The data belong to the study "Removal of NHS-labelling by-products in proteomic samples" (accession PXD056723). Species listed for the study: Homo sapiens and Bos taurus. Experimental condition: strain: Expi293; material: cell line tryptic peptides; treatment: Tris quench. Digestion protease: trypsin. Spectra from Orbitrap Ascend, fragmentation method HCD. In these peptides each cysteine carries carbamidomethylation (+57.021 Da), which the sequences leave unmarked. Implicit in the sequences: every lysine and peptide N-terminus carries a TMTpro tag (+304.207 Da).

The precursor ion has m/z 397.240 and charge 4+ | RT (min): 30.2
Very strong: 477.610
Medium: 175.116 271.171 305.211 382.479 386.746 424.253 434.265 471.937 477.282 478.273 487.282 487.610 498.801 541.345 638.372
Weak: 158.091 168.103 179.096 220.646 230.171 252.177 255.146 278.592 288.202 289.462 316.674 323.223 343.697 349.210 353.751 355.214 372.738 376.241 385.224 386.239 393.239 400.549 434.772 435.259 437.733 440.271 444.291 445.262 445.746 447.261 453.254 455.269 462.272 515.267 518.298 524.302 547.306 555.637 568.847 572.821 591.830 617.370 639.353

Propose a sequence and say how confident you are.
EREAVRPGVLR [confident]

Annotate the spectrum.
158.09 [y1-NH3], 175.12 [y1], 288.20 [y2], 349.21 [b6³⁺], 434.27 [b1], 444.29 [y4], 445.26 [b5²⁺], 498.80 [y9²⁺], 541.35 [y5], 591.83 [b8-NH3²⁺]

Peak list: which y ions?
y1, y2, y4, y5 and y9.

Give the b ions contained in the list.
b1, b5 and b6.

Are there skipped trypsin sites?
Missed cleavages: 1; C-terminal to R2.

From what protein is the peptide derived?
2-aminoethanethiol dioxygenase (ADO, Q96SZ5, Homo sapiens), residues 161 to 171.